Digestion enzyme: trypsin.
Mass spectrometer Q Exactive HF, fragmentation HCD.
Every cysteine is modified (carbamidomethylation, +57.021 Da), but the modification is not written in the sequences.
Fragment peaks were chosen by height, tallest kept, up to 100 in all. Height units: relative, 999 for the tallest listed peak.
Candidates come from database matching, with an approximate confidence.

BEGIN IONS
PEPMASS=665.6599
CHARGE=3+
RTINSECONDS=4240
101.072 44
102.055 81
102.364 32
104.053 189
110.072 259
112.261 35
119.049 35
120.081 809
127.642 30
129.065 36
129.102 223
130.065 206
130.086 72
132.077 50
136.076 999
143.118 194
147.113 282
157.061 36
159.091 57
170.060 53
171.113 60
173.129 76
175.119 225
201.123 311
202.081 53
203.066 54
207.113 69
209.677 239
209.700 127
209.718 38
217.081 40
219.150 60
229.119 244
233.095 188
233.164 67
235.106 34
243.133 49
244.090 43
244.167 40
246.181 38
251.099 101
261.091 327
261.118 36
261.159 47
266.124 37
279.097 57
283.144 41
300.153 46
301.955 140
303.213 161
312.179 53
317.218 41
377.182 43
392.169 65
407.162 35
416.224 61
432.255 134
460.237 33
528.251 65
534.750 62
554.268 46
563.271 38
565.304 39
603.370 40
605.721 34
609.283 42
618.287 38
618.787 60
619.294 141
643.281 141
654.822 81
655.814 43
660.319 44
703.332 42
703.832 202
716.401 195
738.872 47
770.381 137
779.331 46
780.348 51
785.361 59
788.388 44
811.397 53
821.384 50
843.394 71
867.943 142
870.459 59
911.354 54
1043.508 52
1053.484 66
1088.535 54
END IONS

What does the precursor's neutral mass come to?
The m/z less the proton mass (1.00728), all multiplied by 3, is 1993.958 Da.

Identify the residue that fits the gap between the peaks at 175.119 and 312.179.
Difference 137.060, in line with histidine (H) (residue mass 137.059).

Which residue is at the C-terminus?
Arginine, written R.

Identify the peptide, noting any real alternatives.
1. MELEALHQSLSIDSEHR | 99%

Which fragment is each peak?
mz,ion
101.072,Q immonium
102.055,E immonium
104.053,M immonium
110.072,H immonium
175.119,y1
233.095,a2
261.091,b2
312.179,y2
528.251,y4
643.281,y5
654.822,y11++
811.397,y14++
843.394,y7
867.943,y15++
1043.508,y9